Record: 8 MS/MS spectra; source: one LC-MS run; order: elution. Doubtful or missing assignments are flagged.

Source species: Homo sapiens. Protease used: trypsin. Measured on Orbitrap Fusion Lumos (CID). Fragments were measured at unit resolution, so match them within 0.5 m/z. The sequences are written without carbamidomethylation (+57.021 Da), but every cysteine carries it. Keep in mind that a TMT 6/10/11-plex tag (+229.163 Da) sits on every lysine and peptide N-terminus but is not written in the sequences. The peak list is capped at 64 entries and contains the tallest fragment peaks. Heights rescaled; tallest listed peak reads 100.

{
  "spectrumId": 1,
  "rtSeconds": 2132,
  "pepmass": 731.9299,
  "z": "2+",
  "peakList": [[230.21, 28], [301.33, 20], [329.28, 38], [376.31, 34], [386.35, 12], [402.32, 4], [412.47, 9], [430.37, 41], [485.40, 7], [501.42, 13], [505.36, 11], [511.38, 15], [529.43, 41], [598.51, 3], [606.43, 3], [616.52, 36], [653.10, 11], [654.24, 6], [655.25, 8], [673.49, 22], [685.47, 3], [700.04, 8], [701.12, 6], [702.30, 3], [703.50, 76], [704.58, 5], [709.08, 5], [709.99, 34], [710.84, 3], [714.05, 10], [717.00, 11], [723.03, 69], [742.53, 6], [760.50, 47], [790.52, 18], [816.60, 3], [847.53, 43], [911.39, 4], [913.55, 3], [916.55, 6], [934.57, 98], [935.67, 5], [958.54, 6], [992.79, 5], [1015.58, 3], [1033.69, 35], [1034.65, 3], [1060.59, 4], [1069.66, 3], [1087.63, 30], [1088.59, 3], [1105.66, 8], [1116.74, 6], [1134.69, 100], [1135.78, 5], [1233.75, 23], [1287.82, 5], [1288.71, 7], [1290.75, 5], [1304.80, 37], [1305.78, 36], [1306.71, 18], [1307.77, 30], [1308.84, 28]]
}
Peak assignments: y1 (376.31); y2 (505.36); y3 (606.43); y4 (703.50); y5 (790.52); y6 (847.53); y7 (934.57); y8 (1033.69); y9 (1134.69); b1 (329.28); b2 (430.37); b3 (529.43); b4 (616.52); b5 (673.49); b6 (760.50); b8 (958.54); b9 (1087.63); y4-H2O (685.47); y7-H2O (916.55); y8-H2O (1015.58); y9-H2O (1116.74); b2-H2O (412.47); b3-H2O (511.38); b4-H2O (598.51); b6-H2O (742.53); b9-H2O (1069.66); a1 (301.33); a2 (402.32); a3 (501.42); p-H2O^2+ (723.03); y4 M+1 (704.58); y7 M+1 (935.67); y8 M+1 (1034.65); b9 M+1 (1088.59); y9 M+1 (1135.78)
Interpretation: VTVSGSPTEK
Assignment confidence: 0.99

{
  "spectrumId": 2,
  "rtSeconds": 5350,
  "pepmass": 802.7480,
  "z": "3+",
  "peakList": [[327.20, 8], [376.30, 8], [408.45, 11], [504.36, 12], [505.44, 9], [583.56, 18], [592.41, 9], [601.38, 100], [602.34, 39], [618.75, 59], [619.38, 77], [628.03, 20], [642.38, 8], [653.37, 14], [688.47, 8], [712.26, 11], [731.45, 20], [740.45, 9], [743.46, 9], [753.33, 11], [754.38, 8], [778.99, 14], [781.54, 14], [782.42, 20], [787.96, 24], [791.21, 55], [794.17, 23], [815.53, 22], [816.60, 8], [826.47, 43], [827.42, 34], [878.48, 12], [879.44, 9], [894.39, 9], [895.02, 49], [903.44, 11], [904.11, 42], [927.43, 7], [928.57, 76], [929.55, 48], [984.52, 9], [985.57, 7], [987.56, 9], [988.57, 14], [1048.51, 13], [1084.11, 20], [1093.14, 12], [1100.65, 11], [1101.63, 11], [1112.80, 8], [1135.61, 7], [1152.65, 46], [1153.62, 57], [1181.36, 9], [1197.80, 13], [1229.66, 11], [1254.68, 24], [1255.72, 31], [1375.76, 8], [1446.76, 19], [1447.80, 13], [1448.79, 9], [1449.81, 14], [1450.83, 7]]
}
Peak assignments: y5 (504.36); y6 (601.38); y9 (826.47); y10 (927.43); y11 (984.52); y13 (1152.65); b6 (642.38); b7 (743.46); b9 (928.57); b12^2+ (592.41); b13 (1254.68); b13^2+ (628.03); b15^2+ (712.26); b16^2+ (740.45); b17^2+ (791.21); b20^2+ (903.44); y13-NH3 (1135.61); b16-H2O^2+ (731.45); y6 M+1 (602.34); b9 M+1 (929.55); y11 M+1 (985.57)
Interpretation: GAAAAATGQPGTAPAGTPGAPPLAGM(ox)
Assignment confidence: 0.90

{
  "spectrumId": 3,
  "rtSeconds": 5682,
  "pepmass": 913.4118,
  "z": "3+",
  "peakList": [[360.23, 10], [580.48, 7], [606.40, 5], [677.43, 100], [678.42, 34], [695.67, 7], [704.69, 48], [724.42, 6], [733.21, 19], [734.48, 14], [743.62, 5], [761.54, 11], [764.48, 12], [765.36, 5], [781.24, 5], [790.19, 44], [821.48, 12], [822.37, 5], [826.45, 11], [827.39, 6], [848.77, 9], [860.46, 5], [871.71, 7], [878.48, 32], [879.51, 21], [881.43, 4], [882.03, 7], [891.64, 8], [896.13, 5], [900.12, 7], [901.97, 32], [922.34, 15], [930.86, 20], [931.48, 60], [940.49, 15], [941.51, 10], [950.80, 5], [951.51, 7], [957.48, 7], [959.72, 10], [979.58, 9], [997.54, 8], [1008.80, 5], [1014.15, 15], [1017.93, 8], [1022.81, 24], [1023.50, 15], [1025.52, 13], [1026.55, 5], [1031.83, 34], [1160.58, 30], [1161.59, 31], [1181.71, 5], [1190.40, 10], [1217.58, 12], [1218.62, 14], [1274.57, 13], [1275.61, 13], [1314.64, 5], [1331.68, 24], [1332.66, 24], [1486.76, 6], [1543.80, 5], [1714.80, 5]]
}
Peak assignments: y4 (360.23); y6 (580.48); y7 (677.43); y8 (764.48); y9 (821.48); y10 (878.48); y11 (1025.52); y16^2+ (704.69); y17^2+ (733.21); y18^2+ (761.54); y19^2+ (790.19); y20^2+ (871.71); y21^2+ (900.12); b4 (606.40); b6 (826.45); b7 (940.49); b8 (997.54); b9 (1160.58); b10 (1217.58); b11 (1274.57); b12 (1331.68); b14^2+ (743.62); b18^2+ (930.86); b19^2+ (959.72); b21^2+ (1031.83); b24^2+ (1190.40); b25^2+ (1218.62); b27^2+ (1275.61); y10-H2O (860.46); b12-NH3 (1314.64); b14-H2O^2+ (734.48); y7 M+1 (678.42); y8 M+1 (765.36); y9 M+1 (822.37); b6 M+1 (827.39); y10 M+1 (879.51); b7 M+1 (941.51); y11 M+1 (1026.55); b12 M+1 (1332.66)
Interpretation: GFGDGYNGYGGGPGGGNFGGSPGYGGGR(me)
Assignment confidence: 0.85
Also possible: other 0.15

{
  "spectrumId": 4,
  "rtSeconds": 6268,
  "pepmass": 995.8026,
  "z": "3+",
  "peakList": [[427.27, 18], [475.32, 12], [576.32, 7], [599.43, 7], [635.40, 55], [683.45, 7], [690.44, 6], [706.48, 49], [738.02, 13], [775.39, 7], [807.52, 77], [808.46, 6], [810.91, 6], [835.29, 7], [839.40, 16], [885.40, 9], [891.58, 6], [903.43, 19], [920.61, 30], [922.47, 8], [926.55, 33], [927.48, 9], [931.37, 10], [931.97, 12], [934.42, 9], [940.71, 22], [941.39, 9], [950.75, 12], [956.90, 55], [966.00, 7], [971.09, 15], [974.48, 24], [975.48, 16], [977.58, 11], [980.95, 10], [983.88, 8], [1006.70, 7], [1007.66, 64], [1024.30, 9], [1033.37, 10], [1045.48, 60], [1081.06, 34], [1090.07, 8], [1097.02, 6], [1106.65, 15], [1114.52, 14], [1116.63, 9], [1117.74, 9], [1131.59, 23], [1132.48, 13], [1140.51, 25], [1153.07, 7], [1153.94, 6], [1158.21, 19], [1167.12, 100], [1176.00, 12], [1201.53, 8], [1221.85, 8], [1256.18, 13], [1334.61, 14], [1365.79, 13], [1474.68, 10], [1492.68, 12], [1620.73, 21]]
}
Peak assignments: y2 (475.32); y3 (635.40); y4 (706.48); y5 (807.52); y6 (920.61); y7 (1007.66); y8 (1106.65); y9 (1221.85); y11 (1365.79); y11^2+ (683.45); y17^2+ (971.09); y18^2+ (1006.70); b5 (775.39); b6 (903.43); b7 (974.48); b8 (1045.48); b11 (1334.61); b13 (1492.68); b14 (1620.73); b14^2+ (810.91); b15^2+ (839.40); b17^2+ (940.71); b20^2+ (1090.07); b21^2+ (1140.51); b22^2+ (1176.00); b23^2+ (1256.18); y20-H2O^2+ (1097.02); b6-H2O (885.40); b9-H2O (1114.52); b10-H2O (1201.53); b13-H2O (1474.68); b13-H2O^2+ (738.02); b18-H2O^2+ (980.95); b20-H2O^2+ (1081.06); b21-H2O^2+ (1131.59); b22-H2O^2+ (1167.12); y5 M+1 (808.46); b7 M+1 (975.48)
Interpretation: GGSY(ph)TQAASSDSAQGSDVSLTACKV
Assignment confidence: 0.80
Also possible: GGS(ph)YTQAASSDSAQGSDVSLTACKV 0.15
Positional isomers that this scan does not fully resolve.

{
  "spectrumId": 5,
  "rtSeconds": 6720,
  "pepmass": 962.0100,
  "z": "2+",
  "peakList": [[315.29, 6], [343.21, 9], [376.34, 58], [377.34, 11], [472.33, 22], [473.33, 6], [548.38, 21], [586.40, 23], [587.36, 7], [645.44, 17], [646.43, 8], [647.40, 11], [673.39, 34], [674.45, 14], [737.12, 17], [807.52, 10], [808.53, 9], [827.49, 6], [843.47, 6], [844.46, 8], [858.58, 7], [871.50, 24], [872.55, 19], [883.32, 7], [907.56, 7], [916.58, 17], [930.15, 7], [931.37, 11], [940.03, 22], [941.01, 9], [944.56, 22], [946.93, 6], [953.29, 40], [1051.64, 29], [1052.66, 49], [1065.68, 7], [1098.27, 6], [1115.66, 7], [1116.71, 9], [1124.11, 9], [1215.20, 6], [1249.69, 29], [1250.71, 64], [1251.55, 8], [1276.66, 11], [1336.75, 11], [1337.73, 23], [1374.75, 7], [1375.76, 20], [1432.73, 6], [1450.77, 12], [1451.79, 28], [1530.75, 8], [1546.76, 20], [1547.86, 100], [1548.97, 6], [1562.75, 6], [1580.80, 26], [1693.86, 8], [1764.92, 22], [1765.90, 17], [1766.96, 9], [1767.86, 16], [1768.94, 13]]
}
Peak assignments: y1 (376.34); y3 (548.38); y4 (647.40); y5 (807.52); y7 (1051.64); y9 (1249.69); y10 (1336.75); y11 (1450.77); b1 (343.21); b2 (472.33); b3 (586.40); b4 (673.39); b6 (871.50); b8 (1115.66); b10 (1374.75); b12 (1546.76); y11-H2O (1432.73); y12-NH3 (1562.75); a1 (315.29); a4 (645.44); a6 (843.47); y1 M+1 (377.34); b3 M+1 (587.36); b4 M+1 (674.45)
Interpretation: IENSPTPFCVGDK picked at isotope +1
Assignment confidence: 0.95

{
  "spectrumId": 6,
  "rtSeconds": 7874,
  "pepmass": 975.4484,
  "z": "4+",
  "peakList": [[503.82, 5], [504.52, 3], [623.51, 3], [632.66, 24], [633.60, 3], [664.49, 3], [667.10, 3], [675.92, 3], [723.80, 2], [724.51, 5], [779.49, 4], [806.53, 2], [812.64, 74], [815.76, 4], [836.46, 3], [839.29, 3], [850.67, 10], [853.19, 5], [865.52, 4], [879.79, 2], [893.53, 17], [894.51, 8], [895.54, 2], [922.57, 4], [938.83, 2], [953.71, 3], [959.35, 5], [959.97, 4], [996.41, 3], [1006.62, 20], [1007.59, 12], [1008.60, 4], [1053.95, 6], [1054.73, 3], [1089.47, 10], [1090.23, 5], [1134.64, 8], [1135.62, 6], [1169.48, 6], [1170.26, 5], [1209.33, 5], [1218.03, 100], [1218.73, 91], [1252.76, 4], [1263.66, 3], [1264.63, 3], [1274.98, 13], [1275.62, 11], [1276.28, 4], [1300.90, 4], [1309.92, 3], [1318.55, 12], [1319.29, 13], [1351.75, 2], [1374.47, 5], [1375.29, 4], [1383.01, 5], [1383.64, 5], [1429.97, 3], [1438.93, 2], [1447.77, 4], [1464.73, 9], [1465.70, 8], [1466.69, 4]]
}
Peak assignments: y21^2+ (1089.47); y23^2+ (1218.03); y23^3+ (812.64); y24^2+ (1274.98); y24^3+ (850.67); y25^2+ (1318.55); b4 (664.49); b5 (779.49); b6 (836.46); b7 (893.53); b8 (1006.62); b9 (1134.64); b10 (1263.66); b10^2+ (632.66); b12 (1464.73); b7 M+1 (894.51); b8 M+1 (1007.59); b9 M+1 (1135.62); b10 M+1 (1264.63); b12 M+1 (1465.70)
Interpretation: SMSEDGGLQESNPCADDFVSASTADVSHTN(deam)LGTIR
Assignment confidence: 0.90

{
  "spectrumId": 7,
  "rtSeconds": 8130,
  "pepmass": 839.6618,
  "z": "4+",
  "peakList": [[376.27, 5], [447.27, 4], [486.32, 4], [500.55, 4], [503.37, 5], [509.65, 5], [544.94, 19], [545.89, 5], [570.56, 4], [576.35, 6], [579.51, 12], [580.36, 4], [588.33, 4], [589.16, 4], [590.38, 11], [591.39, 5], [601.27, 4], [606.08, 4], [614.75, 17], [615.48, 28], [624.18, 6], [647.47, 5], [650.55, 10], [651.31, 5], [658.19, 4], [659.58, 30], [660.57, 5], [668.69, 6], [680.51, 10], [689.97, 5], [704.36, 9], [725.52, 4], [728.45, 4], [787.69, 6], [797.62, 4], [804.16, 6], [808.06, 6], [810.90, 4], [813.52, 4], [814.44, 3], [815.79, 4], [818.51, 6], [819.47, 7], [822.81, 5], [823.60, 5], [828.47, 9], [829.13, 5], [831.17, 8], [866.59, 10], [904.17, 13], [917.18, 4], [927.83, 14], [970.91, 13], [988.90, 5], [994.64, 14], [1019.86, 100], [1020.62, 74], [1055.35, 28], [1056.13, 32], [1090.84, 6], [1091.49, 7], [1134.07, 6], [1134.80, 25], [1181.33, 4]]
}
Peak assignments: y17^2+ (927.83); y18^2+ (970.91); y19^2+ (1019.86); y20^2+ (1055.35); y22^2+ (1134.07); b2 (503.37); b3 (590.38); b8^2+ (544.94); b11^2+ (659.58); b15^2+ (828.47); b3 M+1 (591.39)
Interpretation: CLSPGSWASAAPSGPQLTSEQLTHVDSEGR picked at isotope +1
Assignment confidence: 0.90

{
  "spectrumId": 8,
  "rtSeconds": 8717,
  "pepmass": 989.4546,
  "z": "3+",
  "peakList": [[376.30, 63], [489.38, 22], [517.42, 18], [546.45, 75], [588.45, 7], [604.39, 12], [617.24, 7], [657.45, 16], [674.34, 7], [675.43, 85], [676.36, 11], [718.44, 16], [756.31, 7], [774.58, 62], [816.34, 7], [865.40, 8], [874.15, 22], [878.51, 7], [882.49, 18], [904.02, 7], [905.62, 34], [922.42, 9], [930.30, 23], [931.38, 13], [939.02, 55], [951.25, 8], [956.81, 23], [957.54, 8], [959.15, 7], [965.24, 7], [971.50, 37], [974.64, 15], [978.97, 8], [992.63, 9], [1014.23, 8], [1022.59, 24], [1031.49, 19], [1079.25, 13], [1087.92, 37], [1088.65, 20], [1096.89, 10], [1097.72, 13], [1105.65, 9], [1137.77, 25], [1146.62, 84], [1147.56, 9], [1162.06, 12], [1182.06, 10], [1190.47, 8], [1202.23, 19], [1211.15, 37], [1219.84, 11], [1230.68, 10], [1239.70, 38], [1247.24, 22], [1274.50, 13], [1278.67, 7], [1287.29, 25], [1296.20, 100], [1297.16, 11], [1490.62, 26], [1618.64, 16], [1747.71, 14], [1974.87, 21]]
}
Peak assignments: y1 (376.30); y2 (489.38); y3 (546.45); y4 (675.43); y5 (774.58); y6 (905.62); y7 (992.63); y8 (1105.65); y9 (1219.84); y18^2+ (1182.06); b3 (517.42); b4 (604.39); b5 (718.44); b6 (878.51); b9 (1274.50); b11 (1490.62); b12 (1618.64); b13 (1747.71); b16^2+ (1031.49); b17^2+ (1096.89); b18^2+ (1146.62); b19^2+ (1211.15); b20^2+ (1239.70); b21^2+ (1296.20); y4-H2O (657.45); y7-H2O (974.64); y8-NH3 (1088.65); b13-H2O^2+ (865.40); b14-H3PO4^2+ (882.49); b14-H2O^2+ (922.42); b16-H2O^2+ (1022.59); b17-H2O^2+ (1087.92); b18-H3PO4^2+ (1097.72); b18-H2O^2+ (1137.77); b19-H3PO4^2+ (1162.06); b19-H2O^2+ (1202.23); b20-H3PO4^2+ (1190.47); b20-H2O^2+ (1230.68); b21-H3PO4^2+ (1247.24); b21-H2O^2+ (1287.29); b15-H3PO4^2+ or y15-H3PO4^2+ (939.02); b15-H2O^2+ or y15-H2O^2+ (978.97); b15 or y15 (1974.87); p-H3PO4^3+ (956.81); y4 M+1 (676.36)
Interpretation: SSLSNCNS(ph)DSEQENISMVEGLK
Assignment confidence: 0.65
Also possible: SSLSNCNSDS(ph)EQENISMVEGLK 0.25
Positional isomers that this scan does not fully resolve.